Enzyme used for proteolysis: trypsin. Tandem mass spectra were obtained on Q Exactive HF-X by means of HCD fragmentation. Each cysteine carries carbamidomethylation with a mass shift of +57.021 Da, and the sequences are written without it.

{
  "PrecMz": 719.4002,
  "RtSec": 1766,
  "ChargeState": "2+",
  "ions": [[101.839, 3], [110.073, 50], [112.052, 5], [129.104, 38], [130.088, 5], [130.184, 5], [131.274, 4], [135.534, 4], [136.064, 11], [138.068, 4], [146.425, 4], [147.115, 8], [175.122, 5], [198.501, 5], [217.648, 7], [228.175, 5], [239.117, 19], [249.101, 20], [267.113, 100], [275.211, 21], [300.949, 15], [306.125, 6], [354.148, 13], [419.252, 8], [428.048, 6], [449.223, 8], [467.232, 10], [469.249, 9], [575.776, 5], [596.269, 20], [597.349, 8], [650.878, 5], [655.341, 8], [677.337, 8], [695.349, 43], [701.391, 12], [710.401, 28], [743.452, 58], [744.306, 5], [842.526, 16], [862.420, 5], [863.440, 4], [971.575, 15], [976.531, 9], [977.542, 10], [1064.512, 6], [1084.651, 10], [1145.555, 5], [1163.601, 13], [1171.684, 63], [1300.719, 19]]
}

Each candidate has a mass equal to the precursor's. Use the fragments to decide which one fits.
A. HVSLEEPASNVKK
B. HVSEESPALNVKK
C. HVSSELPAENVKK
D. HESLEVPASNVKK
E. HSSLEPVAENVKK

Answer: D
Number of matched b and y ions: 7 for A, 4 for B, 4 for C, 13 for D and 4 for E.

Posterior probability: 0.99
Peak assignments: 110.073 imm. H; 129.104 y1-H2O; 130.088 y1-NH3; 147.115 y1; 228.175 internal-VK; 239.117 a2; 249.101 b2-H2O; 267.113 b2; 275.211 y2; 354.148 b3; 449.223 b4-H2O; 467.232 b4; 469.249 internal-PASNV; 596.269 b5; 677.337 b6-H2O; 695.349 b6; 710.401 p-H2O^2+; 743.452 y7; 842.526 y8; 863.440 b8; 971.575 y9; 1064.512 b10; 1084.651 y10; 1171.684 y11; 1300.719 y12